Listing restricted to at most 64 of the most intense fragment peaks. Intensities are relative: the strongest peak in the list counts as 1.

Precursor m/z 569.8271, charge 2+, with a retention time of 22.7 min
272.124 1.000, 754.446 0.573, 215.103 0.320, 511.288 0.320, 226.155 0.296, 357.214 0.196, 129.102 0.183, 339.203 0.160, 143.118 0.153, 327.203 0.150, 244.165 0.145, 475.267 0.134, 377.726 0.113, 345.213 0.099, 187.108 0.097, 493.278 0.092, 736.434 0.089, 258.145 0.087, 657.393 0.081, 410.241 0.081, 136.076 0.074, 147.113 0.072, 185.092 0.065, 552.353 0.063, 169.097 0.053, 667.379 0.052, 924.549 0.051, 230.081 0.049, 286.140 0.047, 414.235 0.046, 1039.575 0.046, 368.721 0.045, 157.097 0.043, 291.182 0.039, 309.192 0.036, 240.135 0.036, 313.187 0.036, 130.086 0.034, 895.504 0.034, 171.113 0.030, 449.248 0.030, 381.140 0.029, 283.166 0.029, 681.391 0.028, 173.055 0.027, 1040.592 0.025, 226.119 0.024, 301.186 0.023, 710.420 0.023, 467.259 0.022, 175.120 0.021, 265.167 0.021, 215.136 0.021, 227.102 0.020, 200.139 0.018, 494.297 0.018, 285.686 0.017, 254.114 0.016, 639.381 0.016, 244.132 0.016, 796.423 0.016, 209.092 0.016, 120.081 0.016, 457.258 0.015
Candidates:
* VDGLPSPKTPK | confident, 99%
Modifications: none
Calculated monoisotopic mass: 1137.6394 Da
Precursor mass error: +0.2 ppm
Matched peaks:
272.124 1.000 [b3], 754.446 0.573 [y7], 215.103 0.320 [b2], 511.288 0.320 [y10-H2O^2+], 226.155 0.296 [y2-H2O], 357.214 0.196 [?], 129.102 0.183 [y1-H2O], 339.203 0.160 [?], 143.118 0.153 [int. GL-CO], 327.203 0.150 [y3-H2O], 244.165 0.145 [y2], 475.267 0.134 [?], 377.726 0.113 [y7^2+], 345.213 0.099 [y3], 187.108 0.097 [a2], 493.278 0.092 [?], 736.434 0.089 [y7-H2O], 258.145 0.087 [?], 657.393 0.081 [y6], 410.241 0.081 [int. PSPK], 136.076 0.074 [?], 147.113 0.072 [y1], 185.092 0.065 [int. PS], 552.353 0.063 [y5-H2O], 169.097 0.053 [?], 667.379 0.052 [?], 924.549 0.051 [y9], 230.081 0.049 [?], 286.140 0.047 [int. DGL], 414.235 0.046 [int. SPKT], 1039.575 0.046 [y10], 368.721 0.045 [y7-H2O^2+], 157.097 0.043 [int. PS-CO], 291.182 0.039 [?], 309.192 0.036 [?], 240.135 0.036 [?], 313.187 0.036 [int. SPK], 130.086 0.034 [y1-NH3], 895.504 0.034 [?], 171.113 0.030 [int. GL], 449.248 0.030 [?], 381.140 0.029 [?], 283.166 0.029 [?], 681.391 0.028 [?], 173.055 0.027 [int. DG], 1040.592 0.025 [?], 226.119 0.024 [?], 301.186 0.023 [?], 710.420 0.023 [?], 467.259 0.022 [?], 175.120 0.021 [?], 265.167 0.021 [?], 215.136 0.021 [?], 227.102 0.020 [?], 200.139 0.018 [?], 494.297 0.018 [?], 285.686 0.017 [y5^2+], 254.114 0.016 [b3-H2O], 639.381 0.016 [y6-H2O], 244.132 0.016 [a3], 796.423 0.016 [?], 209.092 0.016 [?], 120.081 0.016 [?], 457.258 0.015 [?]

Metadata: Sample details: run type: standard. Dissociation method: HCD. Material: synthetic peptides.